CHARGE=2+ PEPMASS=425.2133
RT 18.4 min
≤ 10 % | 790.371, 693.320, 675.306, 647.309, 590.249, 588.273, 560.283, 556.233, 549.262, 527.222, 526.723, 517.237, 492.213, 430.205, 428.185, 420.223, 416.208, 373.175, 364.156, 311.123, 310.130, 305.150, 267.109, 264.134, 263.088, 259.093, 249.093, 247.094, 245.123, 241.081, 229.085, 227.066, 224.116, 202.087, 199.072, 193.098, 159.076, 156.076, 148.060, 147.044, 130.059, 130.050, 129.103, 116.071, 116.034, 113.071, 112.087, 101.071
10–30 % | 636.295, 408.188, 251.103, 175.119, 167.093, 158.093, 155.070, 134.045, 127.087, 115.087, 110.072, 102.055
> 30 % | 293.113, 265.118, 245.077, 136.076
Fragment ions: 175.119 -> y1, 420.223 -> y4, 549.262 -> y5, 636.295 -> y6, 430.205 -> b3, 517.237 -> b4, 588.273 -> b5, 675.306 -> b6, 158.093 -> y1-NH3, 245.123 -> y2-NH3, 560.283 -> a5, 647.309 -> a6, 416.208 -> precursor-H2O²⁺, 102.055 -> imm E, 112.087 -> imm R-NH3
Best candidate: [Carbamidomethyl]-RSESASR, very low, 30%
Neutral mass: 848.412 Da

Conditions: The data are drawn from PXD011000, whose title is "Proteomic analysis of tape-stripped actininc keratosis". Taxonomy: Homo sapiens. Conditions of this sample: material: skin stratum corneum (tape strip); clinical group: normal skin. The digest was prepared with trypsin. The instrument was Q Exactive, and the fragmentation method was HCD.